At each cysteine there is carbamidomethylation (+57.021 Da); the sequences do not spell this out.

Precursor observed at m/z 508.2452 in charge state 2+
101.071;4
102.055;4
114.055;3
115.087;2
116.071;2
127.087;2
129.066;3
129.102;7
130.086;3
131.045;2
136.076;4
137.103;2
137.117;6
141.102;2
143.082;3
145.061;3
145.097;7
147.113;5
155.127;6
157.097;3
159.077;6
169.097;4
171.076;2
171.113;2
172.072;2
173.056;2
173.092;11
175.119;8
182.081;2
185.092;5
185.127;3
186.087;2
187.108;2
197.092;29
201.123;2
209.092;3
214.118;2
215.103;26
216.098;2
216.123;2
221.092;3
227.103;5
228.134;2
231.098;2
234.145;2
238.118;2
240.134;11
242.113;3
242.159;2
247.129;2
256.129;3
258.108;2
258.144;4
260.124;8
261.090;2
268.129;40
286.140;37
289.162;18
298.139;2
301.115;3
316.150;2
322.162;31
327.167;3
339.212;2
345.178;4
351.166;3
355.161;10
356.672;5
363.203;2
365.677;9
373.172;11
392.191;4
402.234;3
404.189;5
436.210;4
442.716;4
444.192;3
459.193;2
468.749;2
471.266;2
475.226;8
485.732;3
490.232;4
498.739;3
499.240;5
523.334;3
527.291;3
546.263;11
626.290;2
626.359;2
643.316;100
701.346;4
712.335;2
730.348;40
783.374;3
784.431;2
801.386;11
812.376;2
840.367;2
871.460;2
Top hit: [Acetyl]-ATASPAADGGR
Conf.: 99%
Modified residues: acetylation on the N-terminus
Explained intensity: 77%
Taxon: Homo sapiens
Precursor neutral mass: 1014.476 Da
Stretches of unproven order: none
Matched peaks: y1 +R 175.12 | y3 +GG 289.16 | y4 +D 404.19 | y5 +A 475.23 | y5^2 238.12 | y6 +A 546.26 | y7 +P 643.32 | y7^2 322.16 | y8 +S 730.35 | y8^2 365.68 | y9 +A 801.39 | b1 +[Acetyl]-A 114.06 | b2 +T 215.10 | b3 +A 286.14 | b4 +S 373.17 | y7-17 626.29 | y8-18 712.34 | y8-18^2 356.67 | y9-18 783.37 | y9-18^2 392.19 | y10-18^2 442.72 | b2-18 197.09 | b3-18 268.13 | b4-18 355.16 | a2 187.11 | a3 258.14 | a4 345.18 | precursor-18^2 499.24 | int(AA-28) 115.09 | int(PA-28) 141.10 | int(AA) 143.08 | int(DG-28) 145.06 | int(TA-28) 145.10 | int(SP-28) 157.10 | int(AS) 159.08 | int(PA) 169.10 | int(DG) 173.06 | int(TA) 173.09 | int(SP) 185.09 | int(PAA) 240.13 | int(TAS-18) 242.11 | int(ASP) 256.13 | int(AAD) 258.11 | int(TAS) 260.12 | int(ADGG) 301.12 | int(ASPA) 327.17

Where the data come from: This one is from Homo sapiens. The sample: material: cells; strain: 143B.TK- and its rho0 derivative (mixed); method: SILAC labelling, Q Exactive; silac mix: rho0 cells versus parental 143B.TK- cells. Digestion was done with trypsin. Tandem mass spectra were obtained by HCD.